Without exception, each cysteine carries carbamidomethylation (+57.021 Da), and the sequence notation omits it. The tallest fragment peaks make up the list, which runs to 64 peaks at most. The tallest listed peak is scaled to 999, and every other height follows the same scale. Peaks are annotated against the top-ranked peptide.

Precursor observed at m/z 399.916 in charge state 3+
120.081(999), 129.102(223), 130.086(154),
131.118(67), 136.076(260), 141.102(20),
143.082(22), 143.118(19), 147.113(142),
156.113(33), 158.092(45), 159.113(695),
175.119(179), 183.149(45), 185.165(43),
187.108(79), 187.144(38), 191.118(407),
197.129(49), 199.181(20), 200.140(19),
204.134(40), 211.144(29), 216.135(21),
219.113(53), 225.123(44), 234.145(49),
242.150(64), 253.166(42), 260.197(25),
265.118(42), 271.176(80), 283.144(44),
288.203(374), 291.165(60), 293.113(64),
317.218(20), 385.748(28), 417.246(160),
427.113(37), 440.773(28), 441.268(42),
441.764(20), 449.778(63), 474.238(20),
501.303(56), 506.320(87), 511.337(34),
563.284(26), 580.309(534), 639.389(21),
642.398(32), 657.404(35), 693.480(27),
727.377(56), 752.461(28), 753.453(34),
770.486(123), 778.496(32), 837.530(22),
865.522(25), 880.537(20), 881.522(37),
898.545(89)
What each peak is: 129.102 is y(1)-H2O, 130.086 is y(1)-NH3, 147.113 is y(1), 159.113 is a(2), 187.108 is b(2), 216.135 is y(2)-H2O, 234.145 is y(2), 242.150 is y(5)-H2O++, 291.165 is y(3), 385.748 is y(7)++, 440.773 is y(8)-H2O++, 441.268 is y(8)-NH3++, 449.778 is y(8)++, 501.303 is y(5), 506.320 is y(9)++, 511.337 is internal IQLR, 639.389 is y(6)-H2O, 657.404 is y(6), 770.486 is y(7), 880.537 is y(8)-H2O, 881.522 is y(8)-NH3, 898.545 is y(8)
Peptide call: SVIQLRPLGSK (prob. 99%)
Share of listed intensity explained: 34%
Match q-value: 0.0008
Order not fixed by the main ion series: S1-V2, P7-L8

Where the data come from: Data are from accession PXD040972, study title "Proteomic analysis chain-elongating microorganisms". The sample: organism: Clostridium kluyveri-dominated enrichment culture; material: cell pellet; medium: mineral medium. Digestion: trypsin. Mass spectrometer: Q Exactive. Fragmentation method: HCD.